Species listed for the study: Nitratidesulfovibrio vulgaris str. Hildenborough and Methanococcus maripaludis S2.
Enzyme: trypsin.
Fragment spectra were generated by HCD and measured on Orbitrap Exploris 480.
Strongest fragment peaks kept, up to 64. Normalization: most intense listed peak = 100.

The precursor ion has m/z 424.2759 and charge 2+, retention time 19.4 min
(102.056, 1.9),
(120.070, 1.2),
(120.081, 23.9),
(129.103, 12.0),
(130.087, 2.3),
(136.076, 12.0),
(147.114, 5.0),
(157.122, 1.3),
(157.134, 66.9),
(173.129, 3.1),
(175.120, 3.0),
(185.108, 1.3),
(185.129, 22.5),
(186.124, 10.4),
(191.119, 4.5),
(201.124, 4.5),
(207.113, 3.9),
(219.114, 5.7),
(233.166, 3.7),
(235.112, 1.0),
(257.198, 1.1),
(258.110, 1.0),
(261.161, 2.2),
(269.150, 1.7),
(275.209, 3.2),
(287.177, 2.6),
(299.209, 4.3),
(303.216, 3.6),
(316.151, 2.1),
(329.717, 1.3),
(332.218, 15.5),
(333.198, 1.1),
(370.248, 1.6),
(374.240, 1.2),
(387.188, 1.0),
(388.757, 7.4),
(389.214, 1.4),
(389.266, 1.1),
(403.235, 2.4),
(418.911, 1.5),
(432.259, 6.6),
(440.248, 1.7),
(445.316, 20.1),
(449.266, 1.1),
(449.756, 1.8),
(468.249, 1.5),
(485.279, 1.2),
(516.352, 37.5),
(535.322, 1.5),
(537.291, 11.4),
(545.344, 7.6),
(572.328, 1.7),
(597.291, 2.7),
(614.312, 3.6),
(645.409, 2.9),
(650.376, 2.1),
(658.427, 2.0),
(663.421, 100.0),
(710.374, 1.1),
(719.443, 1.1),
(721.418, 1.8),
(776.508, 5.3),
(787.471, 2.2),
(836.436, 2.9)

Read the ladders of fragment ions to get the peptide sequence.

The 2+ precursor ion, m/z 424.2759, has neutral mass 846.537 Da.

For the y series, read from the C-terminus and start from water plus a proton (19.018):
y1 147.114: +128.096 = K
y2 275.209: +128.095 = K
y4 445.316: +170.107 = possibly A + V, or G + L/I
y5 516.352: +71.036 = A
y6 663.421: +147.069 = F
y7 776.508: +113.087 = L/I
Remainder from the last y ion to MH+: 71.04 = A

b fragments, read from the N-terminus, starting with one proton (1.007):
b2 185.129: +184.122 = possibly A + L/I
b4 403.235: +218.106 = possibly A + F

Putting the steps together: ALFA<gap 170.107>KK. This is not a full sequence. Leu and Ile weigh the same, so both are written L.

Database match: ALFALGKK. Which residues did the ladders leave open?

The gap of 170.107 is LG, calculated 170.106.
The peptide's calculated mass is 846.533 Da.

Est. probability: 0.99
Ion assignments: y6 (663.421), a2 (157.134), y5 (516.352), imm. F (120.081), b2 (185.129), y4 (445.316), y6++ (332.218), y1-H2O (129.103), internal GK (186.124), y7++ (388.757), internal FA (219.114), y7 (776.508), y1 (147.114), internal FA-CO (191.119), internal LGK (299.209), internal LF-CO (233.166), y2 (275.209), b4 (403.235), y1-NH3 (130.087), internal LF (261.161), internal ALGK (370.248), y2-H2O (257.198)
Probable second peptide in the scan: KDIQELLEKR, 3+, precursor 424.58. Ions: y1 (175.120), y2 (303.216), y3 (432.259), y4 (545.344), y5 (658.427), y6 (787.471)